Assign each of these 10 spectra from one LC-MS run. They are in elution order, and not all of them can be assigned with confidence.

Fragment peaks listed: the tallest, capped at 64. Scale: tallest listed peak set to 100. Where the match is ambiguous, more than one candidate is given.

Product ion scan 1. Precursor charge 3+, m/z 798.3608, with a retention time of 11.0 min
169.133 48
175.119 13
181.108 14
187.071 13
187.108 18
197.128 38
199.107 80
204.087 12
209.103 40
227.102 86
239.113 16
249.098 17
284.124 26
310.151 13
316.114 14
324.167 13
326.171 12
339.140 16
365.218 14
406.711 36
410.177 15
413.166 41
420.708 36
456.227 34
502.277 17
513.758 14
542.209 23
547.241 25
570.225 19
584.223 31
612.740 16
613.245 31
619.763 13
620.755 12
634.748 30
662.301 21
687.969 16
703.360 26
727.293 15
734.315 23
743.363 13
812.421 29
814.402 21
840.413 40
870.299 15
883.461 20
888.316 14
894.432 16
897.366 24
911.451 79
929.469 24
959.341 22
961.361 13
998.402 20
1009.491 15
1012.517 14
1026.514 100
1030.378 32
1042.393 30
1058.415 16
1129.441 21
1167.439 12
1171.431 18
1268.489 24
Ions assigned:
169.13	a2
187.11	y2
197.13	b2
284.12	int PEG
310.15	int AHT
316.11	int EGE
324.17	y3
326.17	b3
339.14	int HSN
365.22	int PPAV
410.18	int SNHA
413.17	int PEGE
456.23	y9-H2O²⁺
502.28	int PPAVH
513.76	y10²⁺
542.21	int PEGEE
613.25	int PEGEEA
662.30	y6
743.36	y7-H2O
814.40	y8-H2O
911.45	y9-H2O
929.47	y9
1009.49	y10-NH3
1026.51	y10
1058.42	b10
1129.44	b11
Best hit: VPEGEEAC[+57.0215]GEAHTPPAVHSNHAP
Assignment confidence: 0.90
Calculated mass: 2392.0502 Da; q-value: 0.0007; Taxon: Homo sapiens; Order taken from the database: V1-P2, G4-E10, H12-T13, P15-V17, H18-N20, A22-P23

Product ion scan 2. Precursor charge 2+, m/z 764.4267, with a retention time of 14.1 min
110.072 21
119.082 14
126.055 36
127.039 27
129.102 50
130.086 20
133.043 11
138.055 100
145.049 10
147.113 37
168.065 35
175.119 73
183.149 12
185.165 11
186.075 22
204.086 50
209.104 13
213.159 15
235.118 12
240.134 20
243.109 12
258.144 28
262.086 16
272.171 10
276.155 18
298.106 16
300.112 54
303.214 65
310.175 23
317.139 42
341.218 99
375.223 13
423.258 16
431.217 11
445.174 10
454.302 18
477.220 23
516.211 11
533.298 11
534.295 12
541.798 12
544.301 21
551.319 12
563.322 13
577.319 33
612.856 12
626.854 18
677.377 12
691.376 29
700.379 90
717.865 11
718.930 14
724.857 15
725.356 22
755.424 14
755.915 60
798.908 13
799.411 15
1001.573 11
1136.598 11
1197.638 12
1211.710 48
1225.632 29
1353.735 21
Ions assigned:
129.10	y1-H2O
130.09	y1-NH3
133.04	C(cam) immonium
147.11	y1
258.14	y2-H2O
276.16	y2
300.11	b2-NH3
317.14	b2
375.22	y3
541.80	b9²⁺
577.32	b10²⁺
626.85	b11²⁺
691.38	b12²⁺
755.42	prec-H2O²⁺
755.92	prec-NH3²⁺
1136.60	b10-NH3
1211.71	y11
1353.74	y12-H2O
Best hit: RC[+57.0215]RPINATLAVEK
Assignment confidence: 0.65
Could also be: C[+57.0215]RRPINATLAVEK (prob. 0.10)

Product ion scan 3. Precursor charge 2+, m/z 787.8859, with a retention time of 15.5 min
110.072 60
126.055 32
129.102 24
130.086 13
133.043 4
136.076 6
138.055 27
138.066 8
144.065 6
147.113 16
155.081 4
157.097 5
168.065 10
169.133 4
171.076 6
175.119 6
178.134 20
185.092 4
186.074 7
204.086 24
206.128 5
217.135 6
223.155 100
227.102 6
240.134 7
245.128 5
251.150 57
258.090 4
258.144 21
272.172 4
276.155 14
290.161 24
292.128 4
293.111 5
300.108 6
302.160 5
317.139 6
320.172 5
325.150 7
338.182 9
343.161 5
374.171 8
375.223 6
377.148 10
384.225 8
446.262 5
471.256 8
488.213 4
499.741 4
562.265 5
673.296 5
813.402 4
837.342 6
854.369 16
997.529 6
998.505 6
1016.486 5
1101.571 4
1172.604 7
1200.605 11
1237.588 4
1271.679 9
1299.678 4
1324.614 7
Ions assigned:
110.07	H immonium
136.08	Y immonium
223.16	a2
251.15	b2
292.13	y2-H2O
293.11	y2-NH3
320.17	b3-H2O
338.18	b3
343.16	int SPSA
374.17	int PFE
384.23	int PSAK
488.21	int PFEN
673.30	int PFENGQ
837.34	y7-NH3
854.37	y7
1237.59	y11
1324.61	y12
Best hit: HISPSAKPFENGQY
Assignment confidence: 0.50

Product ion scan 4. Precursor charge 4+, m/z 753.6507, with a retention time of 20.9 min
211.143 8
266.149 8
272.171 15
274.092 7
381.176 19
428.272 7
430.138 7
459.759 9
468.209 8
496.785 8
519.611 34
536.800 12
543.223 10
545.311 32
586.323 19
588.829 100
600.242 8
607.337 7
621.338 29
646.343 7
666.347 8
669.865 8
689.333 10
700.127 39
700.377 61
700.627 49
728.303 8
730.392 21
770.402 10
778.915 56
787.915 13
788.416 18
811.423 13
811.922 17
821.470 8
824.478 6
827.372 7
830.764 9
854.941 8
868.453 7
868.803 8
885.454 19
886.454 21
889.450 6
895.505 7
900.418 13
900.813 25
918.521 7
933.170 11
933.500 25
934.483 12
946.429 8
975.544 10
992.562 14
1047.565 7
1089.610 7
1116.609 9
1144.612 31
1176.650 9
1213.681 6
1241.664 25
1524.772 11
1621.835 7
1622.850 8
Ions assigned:
211.14	int PL
266.15	int PAP
272.17	y2
381.18	int PPAD
428.27	y3
468.21	int PPADS
496.79	y9²⁺
519.61	y15³⁺
536.80	y10-NH3²⁺
545.31	y10²⁺
588.83	y11²⁺
607.34	b12²⁺
646.34	y12²⁺
700.13	y27⁴⁺
700.38	y27⁴⁺ iso1
700.63	y27⁴⁺ iso2
730.39	y14²⁺
770.40	y15-NH3²⁺
778.92	y15²⁺
824.48	y7
830.76	y24³⁺
868.45	y25³⁺
895.51	y8
900.81	y26³⁺
933.17	y27³⁺
933.50	y27³⁺ iso1
975.54	y9-NH3
992.56	y9
1089.61	y10
1116.61	b11
1176.65	y11
1213.68	b12
Best hit: DVPPLQAARPAPP[+15.9949]EPPADSPPAGPLERPR
Assignment confidence: 0.50
Could also be: DVP[+15.9949]PLQAARPAPPEPPADSPPAGPLERPR (prob. 0.05); DVPP[+15.9949]LQAARPAPPEPPADSPPAGPLERPR (prob. 0.05); DVPPLQAARPAP[+15.9949]PEPPADSPPAGPLERPR (prob. 0.05)

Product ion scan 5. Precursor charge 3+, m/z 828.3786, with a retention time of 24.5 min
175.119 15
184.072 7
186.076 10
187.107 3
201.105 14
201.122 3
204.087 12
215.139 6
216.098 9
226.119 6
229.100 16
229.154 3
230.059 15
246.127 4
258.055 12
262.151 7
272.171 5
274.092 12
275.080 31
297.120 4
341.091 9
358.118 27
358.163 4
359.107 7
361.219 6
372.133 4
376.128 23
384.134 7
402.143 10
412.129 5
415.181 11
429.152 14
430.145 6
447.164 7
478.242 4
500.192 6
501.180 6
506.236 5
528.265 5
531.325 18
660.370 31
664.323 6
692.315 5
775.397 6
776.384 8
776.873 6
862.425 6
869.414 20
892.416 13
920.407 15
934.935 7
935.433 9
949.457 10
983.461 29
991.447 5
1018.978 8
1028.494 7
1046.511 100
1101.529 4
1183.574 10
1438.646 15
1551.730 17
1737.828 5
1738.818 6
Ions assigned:
175.12	y1
187.11	int VS
201.11	int PM-CO
216.10	int NT
229.10	int PM
258.06	b2-NH3
262.15	y2
275.08	b2
358.12	b3-H2O
359.11	b3-NH3
361.22	y3
376.13	b3
415.18	int PMW
429.15	b4-H2O
430.15	b4-NH3
447.16	b4
500.19	b5-H2O
501.18	b5-NH3
528.27	int PMWL
531.33	y5
660.37	y6
775.40	y7
862.43	y8
869.41	y16²⁺
934.94	y17²⁺
935.43	y17²⁺ iso1
949.46	y9
983.46	y18²⁺
1018.98	y19²⁺
1028.49	y10-H2O
1046.51	y10
1183.57	y11
1438.65	y14
1551.73	y15
1737.83	y16
1738.82	y16 iso1
Best hit: C[+57.0215]NTAAPMWLN[-17.0265]GTHPSSDEGIVSR
Assignment confidence: 0.70

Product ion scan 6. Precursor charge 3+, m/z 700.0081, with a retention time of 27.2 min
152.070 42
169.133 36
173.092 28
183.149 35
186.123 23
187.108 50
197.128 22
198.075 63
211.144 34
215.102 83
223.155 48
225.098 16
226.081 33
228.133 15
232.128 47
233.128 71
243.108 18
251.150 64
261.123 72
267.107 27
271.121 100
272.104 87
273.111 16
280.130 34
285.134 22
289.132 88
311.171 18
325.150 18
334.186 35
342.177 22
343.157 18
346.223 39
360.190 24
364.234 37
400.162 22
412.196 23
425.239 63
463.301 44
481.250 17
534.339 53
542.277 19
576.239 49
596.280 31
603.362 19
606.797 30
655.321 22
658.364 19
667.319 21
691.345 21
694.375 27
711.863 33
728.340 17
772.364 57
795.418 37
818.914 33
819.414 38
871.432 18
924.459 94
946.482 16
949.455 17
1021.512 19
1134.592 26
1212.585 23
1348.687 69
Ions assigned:
223.16	a2
251.15	b2
346.22	b3-H2O
364.23	b3
463.30	b4
534.34	b5
576.24	y5
694.38	b6
772.36	y7
871.43	y8
949.46	b9-H2O
Best hit: HIIVAC[+57.0215]EGSPYVPVHFDAS
Assignment confidence: 0.90
Calculated mass: 2096.9990 Da; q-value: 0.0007; Taxon: Homo sapiens; Order taken from the database: H1-I2, E7-Y11, P13-V14, H15-S19

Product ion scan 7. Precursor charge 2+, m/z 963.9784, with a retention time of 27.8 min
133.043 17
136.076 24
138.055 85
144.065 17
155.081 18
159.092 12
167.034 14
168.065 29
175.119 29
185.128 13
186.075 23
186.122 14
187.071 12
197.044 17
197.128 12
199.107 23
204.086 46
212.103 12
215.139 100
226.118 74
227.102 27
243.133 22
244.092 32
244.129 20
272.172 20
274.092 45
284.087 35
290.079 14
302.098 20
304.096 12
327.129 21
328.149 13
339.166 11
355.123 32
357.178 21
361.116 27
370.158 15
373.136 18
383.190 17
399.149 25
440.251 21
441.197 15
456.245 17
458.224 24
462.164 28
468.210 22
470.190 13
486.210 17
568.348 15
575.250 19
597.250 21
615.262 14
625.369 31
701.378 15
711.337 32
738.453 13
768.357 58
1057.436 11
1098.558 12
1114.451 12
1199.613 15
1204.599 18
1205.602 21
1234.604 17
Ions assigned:
133.04	C(cam) immonium
187.07	b2
197.13	y2-H2O
215.14	y2
244.09	int GDA
284.09	b3-H2O
302.10	b3
355.12	b4-H2O
357.18	int GDAL
361.12	int C[+57.0215]EA
373.14	b4
440.25	y4
462.16	int TC[+57.0215]EA
468.21	b5-H2O
568.35	y5
597.25	b6-H2O
615.26	b6
625.37	y6
738.45	y7
1098.56	y10
1199.61	y11
Best hit: EGDALELTC[+57.0215]EAIGKPQPV
Assignment confidence: 0.99
Calculated mass: 1925.9404 Da; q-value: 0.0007; Taxon: Homo sapiens; Order taken from the database: E1-G2, L5-E6, C9-A11, P15-Q16, P17-V18

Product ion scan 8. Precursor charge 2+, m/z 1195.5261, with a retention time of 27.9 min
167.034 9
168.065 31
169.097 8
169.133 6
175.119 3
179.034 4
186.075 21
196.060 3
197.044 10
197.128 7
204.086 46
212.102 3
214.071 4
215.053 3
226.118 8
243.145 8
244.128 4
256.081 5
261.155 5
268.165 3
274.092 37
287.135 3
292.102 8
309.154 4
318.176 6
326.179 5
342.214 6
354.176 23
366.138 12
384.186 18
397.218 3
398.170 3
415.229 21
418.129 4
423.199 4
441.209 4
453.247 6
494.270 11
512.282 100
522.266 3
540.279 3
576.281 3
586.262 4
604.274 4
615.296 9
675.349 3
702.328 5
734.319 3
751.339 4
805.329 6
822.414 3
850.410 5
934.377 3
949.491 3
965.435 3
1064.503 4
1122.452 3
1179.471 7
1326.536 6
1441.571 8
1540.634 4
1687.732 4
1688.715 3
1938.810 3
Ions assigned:
169.10	int PA
169.13	a2
197.13	b2
212.10	int PGG
226.12	int PAG
243.15	y3-H2O
244.13	y3-NH3
261.16	y3
268.17	b3
309.15	int PPGG
318.18	y4
354.18	int PAGQ
398.17	int SYF
415.23	y5
441.21	int PAGQS
453.25	b5
512.28	y6
522.27	b6-H2O
540.28	b6
604.27	int PAGQSY
615.30	y7
702.33	y8
805.33	y9
822.41	a8
850.41	b8
934.38	y10
949.49	b9
1064.50	b10
1122.45	y12
1179.47	y13
1326.54	y14
1441.57	y15
1540.63	y16
1687.73	y17
1688.72	b16
Best hit: VPAGQSYFVDFGSTECSCPPGGGK
Assignment confidence: 0.99
Calculated mass: 2389.0355 Da; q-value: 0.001; Taxon: Homo sapiens; Order taken from the database: V1-P2, G4-Q5, S13-T14, G22-K24

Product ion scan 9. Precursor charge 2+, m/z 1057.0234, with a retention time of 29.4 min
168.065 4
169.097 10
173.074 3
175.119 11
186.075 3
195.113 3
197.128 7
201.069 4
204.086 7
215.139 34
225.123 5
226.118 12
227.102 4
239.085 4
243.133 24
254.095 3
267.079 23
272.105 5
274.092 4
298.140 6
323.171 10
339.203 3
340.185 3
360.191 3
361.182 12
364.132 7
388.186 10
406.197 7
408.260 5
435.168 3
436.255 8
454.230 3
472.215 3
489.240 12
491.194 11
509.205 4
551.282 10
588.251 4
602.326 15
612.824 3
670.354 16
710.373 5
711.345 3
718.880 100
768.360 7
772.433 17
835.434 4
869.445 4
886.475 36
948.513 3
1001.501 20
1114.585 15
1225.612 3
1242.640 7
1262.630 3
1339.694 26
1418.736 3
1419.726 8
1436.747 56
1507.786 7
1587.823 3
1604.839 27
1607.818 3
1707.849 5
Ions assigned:
169.10	int PA
173.07	int CP-CO
175.12	y1
195.11	int PP
201.07	int CP
215.14	a2
225.12	b2-H2O
226.12	int PQ
239.09	int YC-CO
243.13	b2
267.08	int YC
272.11	int CPA
323.17	int PPQ
339.20	int PQI
361.18	y3
364.13	int YCP
388.19	b3-H2O
406.20	b3
435.17	int YCPA
436.26	int PPQI
454.23	int PQID
472.22	y4-NH3
489.24	y4
491.19	b4-H2O
509.21	b4
551.28	int PPQID
588.25	b5-H2O
602.33	y5
612.82	y11-H2O²⁺
670.35	y12²⁺
718.88	y13²⁺
772.43	y7
869.45	y8-NH3
886.48	y8
1001.50	y9
1114.59	y10
1225.61	y11-NH3
1242.64	y11
1339.69	y12
1418.74	y13-H2O
1419.73	y13-NH3
1436.75	y13
1507.79	y14
1587.82	y15-NH3
1604.84	y15
1707.85	y16
Best hit: EIYCPAPPQIDNGIIQGER
Assignment confidence: 0.99
Calculated mass: 2112.0310 Da; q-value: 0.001; Taxon: Homo sapiens; Order taken from the database: E1-I2, G13-I14, G17-E18

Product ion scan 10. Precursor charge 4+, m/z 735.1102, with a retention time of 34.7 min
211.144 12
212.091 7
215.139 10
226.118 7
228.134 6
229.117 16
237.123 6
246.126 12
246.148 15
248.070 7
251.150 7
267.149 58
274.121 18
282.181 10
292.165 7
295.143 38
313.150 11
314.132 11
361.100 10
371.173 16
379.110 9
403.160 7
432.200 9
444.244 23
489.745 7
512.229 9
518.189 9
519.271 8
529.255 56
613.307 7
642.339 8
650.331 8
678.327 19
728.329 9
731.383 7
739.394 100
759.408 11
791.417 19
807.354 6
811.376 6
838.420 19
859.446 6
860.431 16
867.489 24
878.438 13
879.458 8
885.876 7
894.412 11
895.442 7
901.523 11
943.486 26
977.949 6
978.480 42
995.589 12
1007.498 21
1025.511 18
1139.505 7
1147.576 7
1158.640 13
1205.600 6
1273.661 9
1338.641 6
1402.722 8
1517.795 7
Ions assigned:
211.14	int PI
246.13	int LC[+57.0215]-CO
248.07	int C[+57.0215]S
267.15	a2
274.12	int LC[+57.0215]
292.17	int YK
295.14	b2
361.10	int C[+57.0215]SM-H2O
371.17	int PIC[+57.0215]
379.11	int C[+57.0215]SM
432.20	y3
512.23	y4-NH3
518.19	int C[+57.0215]LED
529.26	y4
642.34	y5
728.33	int PIC[+57.0215]LED
739.39	y6
838.42	y13²⁺
867.49	y7
943.49	y15²⁺
995.59	y8
1158.64	y9
1273.66	y10
1402.72	y11
Best hit: FFLC[+57.0215]SMYTPIC[+57.0215]LEDYKKPLPPC[+57.0215]R at M+2
Assignment confidence: 0.99
Calculated mass: 2934.3941 Da; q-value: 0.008; Taxon: Homo sapiens; Order taken from the database: L3-T8, P9-I10, C11-L12, P21-R23

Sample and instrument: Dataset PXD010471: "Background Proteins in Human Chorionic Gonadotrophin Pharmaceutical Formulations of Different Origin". The sample comes from Homo sapiens. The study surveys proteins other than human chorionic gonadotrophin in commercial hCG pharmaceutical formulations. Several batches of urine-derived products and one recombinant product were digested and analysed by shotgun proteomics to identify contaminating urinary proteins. Formulations dissolved in 50 mM TEAB, reduced with DTT, alkylated with iodoacetamide, trypsin-digested overnight; LC-MS/MS on a Q Exactive. Protein digestion was performed with trypsin. Precursors were fragmented using HCD; instrument: Q Exactive.